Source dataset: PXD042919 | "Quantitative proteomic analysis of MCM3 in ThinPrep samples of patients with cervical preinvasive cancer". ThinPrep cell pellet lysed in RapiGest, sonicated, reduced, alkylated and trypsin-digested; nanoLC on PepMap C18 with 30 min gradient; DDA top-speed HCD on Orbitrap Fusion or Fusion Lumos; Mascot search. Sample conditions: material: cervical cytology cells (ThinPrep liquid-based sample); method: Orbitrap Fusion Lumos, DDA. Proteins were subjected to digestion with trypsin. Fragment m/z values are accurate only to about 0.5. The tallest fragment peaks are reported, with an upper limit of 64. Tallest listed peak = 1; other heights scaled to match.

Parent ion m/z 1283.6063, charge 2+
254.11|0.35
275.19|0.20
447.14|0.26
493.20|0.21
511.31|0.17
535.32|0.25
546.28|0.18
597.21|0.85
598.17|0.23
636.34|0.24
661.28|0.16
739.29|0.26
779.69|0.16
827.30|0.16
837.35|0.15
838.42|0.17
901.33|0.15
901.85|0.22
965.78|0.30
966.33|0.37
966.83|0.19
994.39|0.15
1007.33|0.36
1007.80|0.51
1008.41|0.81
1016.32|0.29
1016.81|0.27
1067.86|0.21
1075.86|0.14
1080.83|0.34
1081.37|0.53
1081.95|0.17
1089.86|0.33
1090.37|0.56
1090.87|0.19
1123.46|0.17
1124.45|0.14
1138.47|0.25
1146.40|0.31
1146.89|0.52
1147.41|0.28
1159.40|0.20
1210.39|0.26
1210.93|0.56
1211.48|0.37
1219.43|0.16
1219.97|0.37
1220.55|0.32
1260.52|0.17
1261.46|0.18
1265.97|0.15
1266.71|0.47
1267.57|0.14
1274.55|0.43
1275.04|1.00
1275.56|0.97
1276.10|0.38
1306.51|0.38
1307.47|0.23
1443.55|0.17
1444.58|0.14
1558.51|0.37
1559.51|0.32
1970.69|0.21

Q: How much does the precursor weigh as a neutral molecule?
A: It is 2565.198 Da, since (m/z − 1.00728) × 2 gives that value.

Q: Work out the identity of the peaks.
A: 275.19: y2 +KK, 535.32: y4 +FL, 636.34: y5 +T, 1008.41: y8 +NEE, 1123.46: y9 +D, 1260.52: y10 +H, 254.11: b2 +RP, 597.21: b5 +EVD, 827.30: b7 +VM, 1159.40: b10 +C(cam)TA, 1306.51: b11 +F, 1443.55: b12 +H, 1558.51: b13 +D, 779.69: b13++, 901.33: b15++ +NE, 965.78: b16++ +E, 1016.32: b17++ +T, 1089.86: b18++ +F, 1146.40: b19++ +L, 1210.39: b20++ +K, 1274.55: p-H2O++, 1275.56: p-NH3++, 598.17: b5 M+1, 1124.45: y9 M+1, 1307.47: b11 M+1, 1444.58: b12 M+1, 1559.51: b13 M+1

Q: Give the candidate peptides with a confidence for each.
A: RPEVDVMC(cam)TAFHDNEETFLKK, 98%

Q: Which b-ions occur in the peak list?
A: b2, b5, b7, b10, b11, b12, b13, b15, b16, b17, b18, b19 and b20.

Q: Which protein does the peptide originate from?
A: Albumin (ALB, P02768), residues 141 to 161.

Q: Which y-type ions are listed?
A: y2, y4, y5, y8, y9 and y10.